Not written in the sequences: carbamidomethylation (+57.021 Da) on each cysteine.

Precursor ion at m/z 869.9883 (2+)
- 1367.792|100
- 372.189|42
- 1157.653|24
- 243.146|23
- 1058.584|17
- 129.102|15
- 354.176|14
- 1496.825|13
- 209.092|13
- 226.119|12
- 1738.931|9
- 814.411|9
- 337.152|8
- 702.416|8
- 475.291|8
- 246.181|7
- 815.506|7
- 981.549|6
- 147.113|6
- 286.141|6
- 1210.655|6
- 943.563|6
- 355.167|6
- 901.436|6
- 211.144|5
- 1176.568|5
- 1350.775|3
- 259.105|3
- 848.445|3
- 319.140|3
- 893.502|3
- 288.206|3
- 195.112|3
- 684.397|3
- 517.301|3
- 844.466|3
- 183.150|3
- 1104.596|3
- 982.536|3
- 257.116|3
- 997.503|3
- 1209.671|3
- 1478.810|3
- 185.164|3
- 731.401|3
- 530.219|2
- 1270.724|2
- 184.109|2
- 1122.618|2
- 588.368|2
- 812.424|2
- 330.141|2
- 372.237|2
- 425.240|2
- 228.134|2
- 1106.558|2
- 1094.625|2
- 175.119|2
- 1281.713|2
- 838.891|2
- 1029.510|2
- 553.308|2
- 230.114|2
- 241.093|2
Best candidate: NKEPIVDQLNLTQVK
Probability: 99%
Close rivals: none close
PTMs: none
Molecular formula: C76H131N21O25
Calculated monoisotopic mass: 1737.9625 Da
Mass error: -0.3 ppm
Backbone bonds with an ion: 12 of 14
Fragment annotation:
147.113: y1
246.181: y2
475.291: y4
588.368: y5
702.416: y6
815.506: y7
943.563: y8
1058.584: y9
1157.653: y10
1270.724: y11
1367.792: y12
684.397: y12++
1496.825: y13
243.146: b2
372.189: b3
129.102: y1-H2O
1350.775: y12-NH3
1478.810: y13-H2O
226.119: b2-NH3
354.176: b3-H2O
355.167: b3-NH3
183.150: PI-CO internal
211.144: PI internal
228.134: LN internal
230.114: TQ internal
425.240: PIVD internal

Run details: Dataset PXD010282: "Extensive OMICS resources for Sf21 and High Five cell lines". The study's record names Spodoptera frugiperda and Trichoplusia ni. Sample conditions: strain: High Five; material: cells; extract: tryptic peptides, high pH reversed-phase prefractionated; method: MaxQuant Andromeda peak list, HCD FTMS. Enzyme: trypsin. Note that fragments of known charge are reported as if singly charged.